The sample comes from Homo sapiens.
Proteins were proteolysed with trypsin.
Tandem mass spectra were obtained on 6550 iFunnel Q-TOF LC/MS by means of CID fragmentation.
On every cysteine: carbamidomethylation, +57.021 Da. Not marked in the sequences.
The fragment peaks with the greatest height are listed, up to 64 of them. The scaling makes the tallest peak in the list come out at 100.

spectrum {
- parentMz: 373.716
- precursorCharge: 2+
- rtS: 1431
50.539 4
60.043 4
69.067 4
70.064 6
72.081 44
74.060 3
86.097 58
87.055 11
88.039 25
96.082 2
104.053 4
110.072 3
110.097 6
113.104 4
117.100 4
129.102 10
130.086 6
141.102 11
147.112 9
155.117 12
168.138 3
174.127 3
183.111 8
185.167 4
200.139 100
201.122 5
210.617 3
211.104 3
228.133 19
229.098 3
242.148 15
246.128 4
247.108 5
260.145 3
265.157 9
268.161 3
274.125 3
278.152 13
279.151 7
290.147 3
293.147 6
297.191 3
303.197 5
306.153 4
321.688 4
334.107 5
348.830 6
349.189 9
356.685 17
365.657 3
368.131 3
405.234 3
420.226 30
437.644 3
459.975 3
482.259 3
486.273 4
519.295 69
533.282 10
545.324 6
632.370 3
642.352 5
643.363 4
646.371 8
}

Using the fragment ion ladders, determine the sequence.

Since the precursor at m/z 373.716 has charge 2+, its neutral mass is 745.417 Da.

y ions: C-terminus first, starting mass water plus a proton (19.018):
y1 147.112: +128.094 = K
y2 278.152: +131.040 = M
y3 349.189: +71.037 = A
y4 420.226: +71.037 = A
y5 519.295: +99.069 = V
MH+ minus the last y ion: 227.13 = a gap that could be A + R, or L/I + N, or Q + V

Reading, N- to C-terminus: [227.13]VAAMK (unresolved stretches are given as masses).

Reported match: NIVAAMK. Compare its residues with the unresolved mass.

227.13 Da is NI, whose residues add up to 227.127.
Calculated mass 745.416 Da; observed 745.417 Da.

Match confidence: very strong
What each peak is: {"immonium V": 72.081, "immonium L/I": 86.097, "a1": 87.055, "immonium M": 104.053, "y1-H2O": 129.102, "y1-NH3": 130.086, "y1": 147.112, "a2": 200.139, "y4(2+)": 210.617, "b2-NH3": 211.104, "b2": 228.133, "internal-VAA": 242.148, "y2": 278.152, "y3": 349.189, "y4": 420.226, "y5": 519.295}